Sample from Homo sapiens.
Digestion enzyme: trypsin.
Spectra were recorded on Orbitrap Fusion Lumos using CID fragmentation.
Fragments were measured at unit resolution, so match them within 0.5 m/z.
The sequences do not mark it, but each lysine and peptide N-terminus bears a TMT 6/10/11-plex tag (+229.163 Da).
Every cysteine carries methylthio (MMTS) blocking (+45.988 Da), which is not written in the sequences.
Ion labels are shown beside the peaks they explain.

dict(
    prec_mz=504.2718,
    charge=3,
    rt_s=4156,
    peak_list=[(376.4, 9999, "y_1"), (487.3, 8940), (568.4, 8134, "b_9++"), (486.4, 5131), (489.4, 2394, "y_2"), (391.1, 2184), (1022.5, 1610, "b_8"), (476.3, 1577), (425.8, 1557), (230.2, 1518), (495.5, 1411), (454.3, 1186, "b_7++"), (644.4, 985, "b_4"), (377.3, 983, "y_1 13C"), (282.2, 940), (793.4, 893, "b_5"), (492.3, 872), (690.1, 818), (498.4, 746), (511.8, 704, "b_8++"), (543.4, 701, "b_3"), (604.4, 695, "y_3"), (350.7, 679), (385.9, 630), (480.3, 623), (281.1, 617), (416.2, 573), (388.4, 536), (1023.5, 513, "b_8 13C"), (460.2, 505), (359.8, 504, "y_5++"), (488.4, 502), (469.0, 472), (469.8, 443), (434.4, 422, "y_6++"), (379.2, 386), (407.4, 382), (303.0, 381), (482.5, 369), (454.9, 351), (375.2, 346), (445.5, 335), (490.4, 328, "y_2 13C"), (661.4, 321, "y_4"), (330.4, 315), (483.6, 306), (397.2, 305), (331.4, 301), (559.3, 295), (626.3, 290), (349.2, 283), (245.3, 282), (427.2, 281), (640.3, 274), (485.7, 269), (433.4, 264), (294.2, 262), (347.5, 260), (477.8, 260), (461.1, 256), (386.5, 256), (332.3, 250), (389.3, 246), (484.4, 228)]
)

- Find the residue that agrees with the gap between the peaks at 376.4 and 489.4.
  Observed 113.0, residue mass 113.1, matched to leucine or isoleucine (L/I).

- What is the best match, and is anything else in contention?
  ALETCGGDLK (confidence 99%)

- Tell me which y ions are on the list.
  y1, y2, y3, y4, y5 and y6.

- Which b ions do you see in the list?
  b3, b4, b5, b7, b8 and b9.